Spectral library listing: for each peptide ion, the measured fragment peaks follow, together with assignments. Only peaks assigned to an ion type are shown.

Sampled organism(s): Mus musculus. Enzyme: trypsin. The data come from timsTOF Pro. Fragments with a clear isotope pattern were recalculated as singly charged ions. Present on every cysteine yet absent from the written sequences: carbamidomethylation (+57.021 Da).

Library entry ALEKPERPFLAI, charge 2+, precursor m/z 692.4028
• 314.17, 2 b3
• 716.44, 3 y6
• 740.40, 2 internal PERPFL
• 845.49, 3 y7
• 942.54, 65 y8
• 1070.63, 17 y9
• 1153.67, 5 a10
• 1181.66, 15 b10
• 1199.68, 12 y10
• 1224.71, 2 a11
• 1252.70, 8 b11
• 1312.76, 3 y11
• 1383.80, 100 p
Certainty: very strong, 99%

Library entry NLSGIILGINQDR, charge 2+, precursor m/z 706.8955
• 315.17, 4 b3
• 372.19, 15 b4
• 457.27, 10 a5
• 468.24, 7 b5-NH3
• 485.26, 16 b5
• 521.31, 4 y9 2+
• 598.36, 3 b6
• 702.35, 100 y6
• 815.44, 83 y7
• 928.52, 34 y8
• 1041.60, 15 y9
• 1098.63, 21 y10
• 1185.66, 57 y11
Certainty: very strong, 99%